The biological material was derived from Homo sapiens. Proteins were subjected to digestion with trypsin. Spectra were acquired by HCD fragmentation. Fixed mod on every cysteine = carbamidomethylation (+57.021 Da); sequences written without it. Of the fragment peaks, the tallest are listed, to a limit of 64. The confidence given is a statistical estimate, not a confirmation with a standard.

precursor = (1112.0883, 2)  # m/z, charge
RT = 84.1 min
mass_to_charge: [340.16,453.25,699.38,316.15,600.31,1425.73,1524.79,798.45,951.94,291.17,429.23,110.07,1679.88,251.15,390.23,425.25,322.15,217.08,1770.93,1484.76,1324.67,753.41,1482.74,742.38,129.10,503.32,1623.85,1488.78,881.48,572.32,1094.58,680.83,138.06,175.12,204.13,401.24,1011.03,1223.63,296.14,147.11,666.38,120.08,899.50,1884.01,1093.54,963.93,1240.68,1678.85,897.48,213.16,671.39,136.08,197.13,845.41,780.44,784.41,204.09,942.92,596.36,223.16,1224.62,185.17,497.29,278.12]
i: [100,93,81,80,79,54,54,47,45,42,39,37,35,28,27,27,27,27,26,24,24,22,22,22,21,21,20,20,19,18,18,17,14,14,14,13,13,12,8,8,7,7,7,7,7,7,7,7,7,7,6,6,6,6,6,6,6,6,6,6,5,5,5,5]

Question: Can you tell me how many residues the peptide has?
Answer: Peptide length = 20 residues.

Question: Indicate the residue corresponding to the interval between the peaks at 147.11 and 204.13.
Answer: The peaks are 57.02 apart, matching glycine (G) with residue mass 57.02.

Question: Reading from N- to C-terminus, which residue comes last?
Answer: K, that is, lysine.

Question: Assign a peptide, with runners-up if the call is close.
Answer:
1) TTHLFVVTTENVQSYIVSGK (confident)

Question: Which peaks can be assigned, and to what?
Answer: 110.07 (H immonium), 120.08 (F immonium), 129.10 (y1-H2O), 136.08 (Y immonium), 147.11 (y1), 185.17 (internal-IV-CO), 204.13 (y2), 213.16 (internal-IV), 223.16 (internal-HL-CO), 251.15 (internal-HL), 291.17 (y3), 322.15 (b3-H2O), 340.16 (b3), 390.23 (y4), 401.24 (internal-VVTT), 425.25 (a4), 453.25 (b4), 497.29 (internal-HLFV), 503.32 (y5), 572.32 (a5), 600.31 (b5), 666.38 (y6), 671.39 (a6), 699.38 (b6), 753.41 (y7), 780.44 (b7-H2O), 798.45 (b7), 881.48 (y8), 899.50 (b8), 1011.03 (y18^2), 1094.58 (y10), 1223.63 (y11), 1324.67 (y12), 1425.73 (y13), 1524.79 (y14), 1623.85 (y15), 1770.93 (y16), 1884.01 (y17)